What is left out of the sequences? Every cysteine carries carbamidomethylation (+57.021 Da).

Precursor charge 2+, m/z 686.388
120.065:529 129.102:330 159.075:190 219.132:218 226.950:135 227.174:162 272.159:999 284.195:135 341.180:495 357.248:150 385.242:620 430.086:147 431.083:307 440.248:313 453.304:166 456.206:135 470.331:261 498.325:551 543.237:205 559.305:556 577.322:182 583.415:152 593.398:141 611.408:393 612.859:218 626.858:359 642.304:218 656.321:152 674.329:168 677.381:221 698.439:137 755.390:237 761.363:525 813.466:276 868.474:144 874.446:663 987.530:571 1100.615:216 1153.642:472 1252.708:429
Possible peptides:
1. TGLLLLSDPDKVT | 0.90
2. TGLLLLSDPKDVT | 0.05
Modified residues: none; Share of listed intensity explained: 83%; Protein match: Inter-alpha-trypsin inhibitor heavy chain H4 (ITIH4, Q14624); Protein's organism: Homo sapiens; Residues whose order the peaks leave open: T1-G2, P9-K11
Peak identities (first sequence):
ion	m/z
y1	120.065
b2	159.075
y2	219.132
LL internal	227.174
b3	272.159
GLL internal	284.195
PDK internal	341.180
a4	357.248
b4	385.242
PDKV internal	440.248
DPDK internal	456.206
a5	470.331
b5	498.325
y5	559.305
b11^2	577.322
a6	583.415
b6-H2O	593.398
b6	611.408
b12^2	626.858
y6-H2O	656.321
y6	674.329
p-H2O^2	677.381
b7	698.439
y7	761.363
b8	813.466
y8	874.446
y9	987.530
y10	1100.615
b11	1153.642
b12	1252.708

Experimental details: Taxonomy: Homo sapiens. The fragments were produced by HCD.